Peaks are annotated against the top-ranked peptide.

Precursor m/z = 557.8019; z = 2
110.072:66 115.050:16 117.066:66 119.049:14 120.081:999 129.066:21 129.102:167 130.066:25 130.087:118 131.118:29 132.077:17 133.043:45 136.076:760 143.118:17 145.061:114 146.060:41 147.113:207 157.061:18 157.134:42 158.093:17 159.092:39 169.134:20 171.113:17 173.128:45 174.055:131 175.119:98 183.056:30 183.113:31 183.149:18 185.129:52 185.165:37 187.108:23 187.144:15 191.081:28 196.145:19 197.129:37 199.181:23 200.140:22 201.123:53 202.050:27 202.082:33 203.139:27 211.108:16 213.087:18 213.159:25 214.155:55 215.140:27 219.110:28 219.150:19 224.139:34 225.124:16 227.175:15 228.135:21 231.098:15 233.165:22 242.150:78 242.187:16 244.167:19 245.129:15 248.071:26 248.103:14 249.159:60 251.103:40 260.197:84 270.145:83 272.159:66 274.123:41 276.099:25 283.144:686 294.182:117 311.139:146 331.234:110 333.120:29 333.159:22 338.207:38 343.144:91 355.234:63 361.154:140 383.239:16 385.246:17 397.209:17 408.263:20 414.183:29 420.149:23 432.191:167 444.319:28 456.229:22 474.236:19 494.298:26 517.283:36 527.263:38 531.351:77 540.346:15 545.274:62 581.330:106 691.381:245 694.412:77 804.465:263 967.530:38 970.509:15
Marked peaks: {"147.113": "y1", "260.197": "y2", "331.234": "y3", "444.319": "y4", "531.351": "y5", "691.381": "y6", "804.465": "y7", "967.530": "y8", "311.139": "b2", "129.102": "y1-18", "130.087": "y1-17", "242.187": "y2-18", "283.144": "a2", "157.134": "int LA-28", "173.128": "int SL-28", "183.113": "int SL-18", "185.129": "int LA", "201.123": "int SL", "248.071": "int C(+57.02)S", "272.159": "int SLA", "274.123": "int IC(+57.02)", "343.144": "int IC(+57.02)S-18", "361.154": "int IC(+57.02)S", "385.246": "int SLAL", "432.191": "int C(+57.02)SLA", "474.236": "int IC(+57.02)SL", "120.081": "imm F", "133.043": "imm C(cam)", "136.076": "imm Y"}
Interpretation: FYIC(+57.02)SLALK 99%
PTMs: carbamidomethylation on C4; Chemical formula: C53H83N11O13S; Calculated monoisotopic mass: 1113.5893 Da; Precursor mass error: -0.0 ppm; Intensity explained: 65%; Cleavages seen: 8 of 8; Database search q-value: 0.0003; Measured neutral mass: 1113.589 Da; Order taken from the database: none

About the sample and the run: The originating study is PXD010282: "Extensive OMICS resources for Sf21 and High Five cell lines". Species listed for the study: Spodoptera frugiperda and Trichoplusia ni. Sample details: strain: Sf21; material: cells; extract: tryptic peptides, high pH reversed-phase prefractionated; method: MaxQuant Andromeda peak list, HCD FTMS. Peptides were produced with trypsin as the protease. Fragments with a clear isotope pattern were recalculated as singly charged ions.